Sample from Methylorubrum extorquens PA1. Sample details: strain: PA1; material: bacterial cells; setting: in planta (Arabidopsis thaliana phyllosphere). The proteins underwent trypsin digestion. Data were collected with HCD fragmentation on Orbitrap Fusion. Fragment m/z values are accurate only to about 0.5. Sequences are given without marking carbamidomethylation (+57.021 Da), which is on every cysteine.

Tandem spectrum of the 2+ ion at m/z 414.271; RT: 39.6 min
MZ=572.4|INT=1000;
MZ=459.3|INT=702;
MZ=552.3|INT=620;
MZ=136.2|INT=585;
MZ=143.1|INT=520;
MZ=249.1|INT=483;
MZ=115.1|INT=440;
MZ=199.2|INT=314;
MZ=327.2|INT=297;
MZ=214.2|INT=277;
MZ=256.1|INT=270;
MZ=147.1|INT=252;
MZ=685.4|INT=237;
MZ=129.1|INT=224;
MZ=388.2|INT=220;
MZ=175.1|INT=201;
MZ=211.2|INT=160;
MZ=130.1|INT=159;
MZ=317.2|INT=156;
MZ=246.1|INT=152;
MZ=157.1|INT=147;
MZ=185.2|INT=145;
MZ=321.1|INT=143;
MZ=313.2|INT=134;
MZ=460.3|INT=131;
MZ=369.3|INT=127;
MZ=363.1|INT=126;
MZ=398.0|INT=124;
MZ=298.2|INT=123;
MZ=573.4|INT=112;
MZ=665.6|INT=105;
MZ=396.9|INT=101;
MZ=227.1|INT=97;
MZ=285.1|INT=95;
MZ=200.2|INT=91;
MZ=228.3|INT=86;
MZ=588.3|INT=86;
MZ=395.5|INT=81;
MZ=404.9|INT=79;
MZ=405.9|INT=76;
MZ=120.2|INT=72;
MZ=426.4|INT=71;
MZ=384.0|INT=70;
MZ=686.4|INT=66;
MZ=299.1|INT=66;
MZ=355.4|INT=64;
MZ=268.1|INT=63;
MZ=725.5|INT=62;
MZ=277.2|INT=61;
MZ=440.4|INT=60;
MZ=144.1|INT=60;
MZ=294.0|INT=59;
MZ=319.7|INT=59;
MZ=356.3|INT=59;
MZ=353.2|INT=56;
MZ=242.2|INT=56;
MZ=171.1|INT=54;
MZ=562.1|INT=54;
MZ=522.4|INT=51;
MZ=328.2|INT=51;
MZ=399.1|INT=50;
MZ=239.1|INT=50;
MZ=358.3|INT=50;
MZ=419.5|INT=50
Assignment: AALLAAAVK
Estimated confidence: near certain
Molecular formula: C38H70N10O10
Theoretical neutral mass: 826.5276 Da
Share of listed intensity explained: 42%
Observed mass: 826.527 Da
Ions assigned: {"115.1": "a2", "129.1": "y1-18", "143.1": "b2", "147.1": "y1", "246.1": "y2", "256.1": "b3", "317.2": "y3", "369.3": "b4", "388.2": "y4", "459.3": "y5", "460.3": "y5 isotope", "572.4": "y6", "573.4": "y6 isotope", "685.4": "y7", "686.4": "y7 isotope"}